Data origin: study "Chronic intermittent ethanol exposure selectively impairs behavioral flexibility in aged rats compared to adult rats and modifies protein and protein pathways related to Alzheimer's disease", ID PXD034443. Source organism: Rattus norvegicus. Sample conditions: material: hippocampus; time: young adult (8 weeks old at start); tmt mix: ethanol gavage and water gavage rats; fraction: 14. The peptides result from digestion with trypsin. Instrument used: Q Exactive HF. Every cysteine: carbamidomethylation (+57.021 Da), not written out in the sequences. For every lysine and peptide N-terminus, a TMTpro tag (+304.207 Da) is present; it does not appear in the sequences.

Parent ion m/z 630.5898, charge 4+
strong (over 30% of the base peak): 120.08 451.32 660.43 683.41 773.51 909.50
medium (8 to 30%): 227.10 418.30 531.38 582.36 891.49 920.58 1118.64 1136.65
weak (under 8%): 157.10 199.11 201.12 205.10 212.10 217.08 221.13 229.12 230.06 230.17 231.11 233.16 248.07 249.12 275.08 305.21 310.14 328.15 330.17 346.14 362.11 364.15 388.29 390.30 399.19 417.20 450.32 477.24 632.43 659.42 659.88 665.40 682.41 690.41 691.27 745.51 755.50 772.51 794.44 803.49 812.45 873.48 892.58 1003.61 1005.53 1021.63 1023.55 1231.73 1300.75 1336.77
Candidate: LLELFTDLSCNPETMK (0.99)
Calculated mass: 2518.3308 Da; Precursor mass error: -0.3 ppm; Cleavages seen: 14 of 15; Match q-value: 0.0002; From protein: BRO1 domain-containing protein BROX (Brox, Q4V8K5); Position in protein: 43-58; Protein's organism: Rattus norvegicus; Observed mass: 2518.330 Da; Order taken from the database: L8-S9
Matched peaks:
| m/z | ion |
|---|---|
| 120.08 | imm. F |
| 199.11 | internal PE-28 |
| 201.12 | internal LS |
| 212.10 | internal NP |
| 217.08 | internal TD |
| 221.13 | internal FT-28 |
| 227.10 | internal PE |
| 229.12 | internal DL |
| 230.06 | internal SC-18 |
| 231.11 | internal FT-18 |
| 248.07 | internal SC |
| 249.12 | internal FT |
| 275.08 | internal CN |
| 305.21 | intact tag |
| 310.14 | internal PET-18 |
| 328.15 | internal PET |
| 330.17 | internal TDL |
| 346.14 | internal FTD-18 |
| 362.11 | internal SCN |
| 364.15 | internal FTD |
| 390.30 | a1 |
| 417.20 | internal TDLS |
| 418.30 | b1 |
| 451.32 | y1 |
| 477.24 | internal LFTD |
| 531.38 | b2 |
| 582.36 | y2 |
| 632.43 | a3 |
| 660.43 | b3 |
| 665.40 | y3-18 |
| 683.41 | y3 |
| 745.51 | a4 |
| 755.50 | b4-18 |
| 773.51 | b4 |
| 794.44 | y4-18 |
| 812.45 | y4 |
| 891.49 | y5-18 |
| 892.58 | a5 |
| 909.50 | y5 |
| 920.58 | b5 |
| 1003.61 | b6-18 |
| 1005.53 | y6-18 |
| 1021.63 | b6 |
| 1023.55 | y6 |
| 1118.64 | b7-18 |
| 1136.65 | b7 |
| 1231.73 | b8-18 |
| 1336.77 | b9 |